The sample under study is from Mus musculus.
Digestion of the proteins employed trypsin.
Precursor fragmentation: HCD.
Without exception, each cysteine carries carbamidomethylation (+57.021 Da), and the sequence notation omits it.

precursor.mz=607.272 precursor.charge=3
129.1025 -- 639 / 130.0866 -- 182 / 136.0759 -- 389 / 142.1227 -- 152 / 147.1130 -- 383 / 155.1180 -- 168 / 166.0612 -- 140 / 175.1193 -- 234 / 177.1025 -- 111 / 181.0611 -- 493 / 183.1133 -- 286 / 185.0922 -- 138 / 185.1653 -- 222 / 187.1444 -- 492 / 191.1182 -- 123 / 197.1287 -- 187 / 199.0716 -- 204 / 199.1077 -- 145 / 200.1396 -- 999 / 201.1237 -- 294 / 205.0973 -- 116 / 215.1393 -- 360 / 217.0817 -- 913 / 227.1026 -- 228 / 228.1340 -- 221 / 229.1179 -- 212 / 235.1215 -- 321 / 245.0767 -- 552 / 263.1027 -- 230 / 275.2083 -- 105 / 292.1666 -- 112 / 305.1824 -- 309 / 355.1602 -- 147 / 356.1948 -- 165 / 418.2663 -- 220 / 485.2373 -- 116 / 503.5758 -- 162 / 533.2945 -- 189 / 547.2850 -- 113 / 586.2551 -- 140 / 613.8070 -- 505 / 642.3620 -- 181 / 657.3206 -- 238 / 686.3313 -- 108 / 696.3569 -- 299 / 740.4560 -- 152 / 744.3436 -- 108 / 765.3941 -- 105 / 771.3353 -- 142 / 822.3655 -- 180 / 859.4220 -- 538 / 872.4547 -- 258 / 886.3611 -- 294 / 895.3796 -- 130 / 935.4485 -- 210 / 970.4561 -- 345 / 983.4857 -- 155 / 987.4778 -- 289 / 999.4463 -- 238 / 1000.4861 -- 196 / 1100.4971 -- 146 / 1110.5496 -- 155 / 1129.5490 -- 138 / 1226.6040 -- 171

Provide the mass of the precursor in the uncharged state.
Computed: 1818.794 Da. Method: (m/z − 1.00728) × 3.

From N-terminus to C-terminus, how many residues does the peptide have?
15 residues long.

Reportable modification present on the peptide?
Nope.

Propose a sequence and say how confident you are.
DEFDSPEQTEGFYKK
Chance of being right: 99%

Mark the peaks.
147.1130 -> y1; 275.2083 -> y2; 642.3620 -> y5; 872.4547 -> y7; 1129.5490 -> y9; 1226.6040 -> y10; 613.8070 -> y10 2+; 657.3206 -> y11 2+; 245.0767 -> b2; 129.1025 -> y1-H2O; 130.0866 -> y1-NH3; 983.4857 -> y8-NH3; 217.0817 -> a2; 355.1602 -> int PEQ; 136.0759 -> imm. Y

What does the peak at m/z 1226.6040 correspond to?
m/z 1226.6040 is identified as y10, representing the last 10 residues (PEQTEGFYKK), charge 1+.

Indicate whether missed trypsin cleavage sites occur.
Cleavage was missed after K14, for a total of 1.

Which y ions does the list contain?
y1, y2, y5, y7, y9, y10 and y11.

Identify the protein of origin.
Ribosomal L1 domain-containing protein 1 (Rsl1d1, Q8BVY0), residues 101 to 115.